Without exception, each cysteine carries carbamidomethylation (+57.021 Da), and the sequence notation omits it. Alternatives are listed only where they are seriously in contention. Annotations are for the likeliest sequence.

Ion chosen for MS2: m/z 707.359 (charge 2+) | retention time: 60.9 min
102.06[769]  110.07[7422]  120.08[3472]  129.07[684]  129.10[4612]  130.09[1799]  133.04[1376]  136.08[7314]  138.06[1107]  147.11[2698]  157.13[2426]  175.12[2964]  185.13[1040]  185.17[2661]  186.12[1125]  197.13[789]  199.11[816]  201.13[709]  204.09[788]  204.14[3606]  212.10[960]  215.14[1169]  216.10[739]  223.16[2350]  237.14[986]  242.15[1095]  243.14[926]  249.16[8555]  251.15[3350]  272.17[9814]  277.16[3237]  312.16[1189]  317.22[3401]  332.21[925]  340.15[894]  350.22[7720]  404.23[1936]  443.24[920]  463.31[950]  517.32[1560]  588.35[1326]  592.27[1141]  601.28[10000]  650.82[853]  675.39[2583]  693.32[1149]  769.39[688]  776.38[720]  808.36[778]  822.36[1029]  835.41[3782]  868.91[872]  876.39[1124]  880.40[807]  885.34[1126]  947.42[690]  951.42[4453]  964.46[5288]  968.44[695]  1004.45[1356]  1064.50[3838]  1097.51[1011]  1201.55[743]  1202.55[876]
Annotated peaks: 147.11 [y1] | 204.14 [y2] | 317.22 [y3] | 592.27 [y5] | 693.32 [y6] | 822.36 [y7] | 951.42 [y8] | 1064.50 [y9] | 1201.55 [y10] | 601.28 [y10++] | 650.82 [y11++] | 350.22 [b3] | 463.31 [b4] | 129.10 [y1-H2O] | 130.09 [y1-NH3] | 186.12 [y2-H2O] | 332.21 [b3-H2O] | 964.46 [b8-H2O] | 185.17 [a2] | 215.14 [LQ[+0.9840]-CO internal] | 223.16 [HL-CO internal] | 237.14 [VH internal] | 243.14 [LQ[+0.9840] internal] | 251.15 [HL internal] | 102.06 [imm E] | 110.07 [imm H] | 133.04 [imm C(cam)] | 1202.55 [y10 13C]
Proposed peptide: IVHLQ[+0.9840]ETCDLGK, 0.99
PTMs: deamidation on Q5
Theoretical neutral mass: 1412.6970 Da
Intensity explained: 52%
Bond coverage: 10 of 11
From protein: Neurolysin, mitochondrial (NLN, Q9BYT8)
Location: 146-157
Species: Homo sapiens
Neutral mass: 1412.703 Da

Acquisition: The origin of the sample is Homo sapiens. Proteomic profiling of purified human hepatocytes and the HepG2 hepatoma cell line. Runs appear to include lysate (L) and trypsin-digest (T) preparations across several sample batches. Recorded for this sample: method: Q Exactive, LC-MS/MS. Cleaved with trypsin. MS2 fragmentation method: HCD.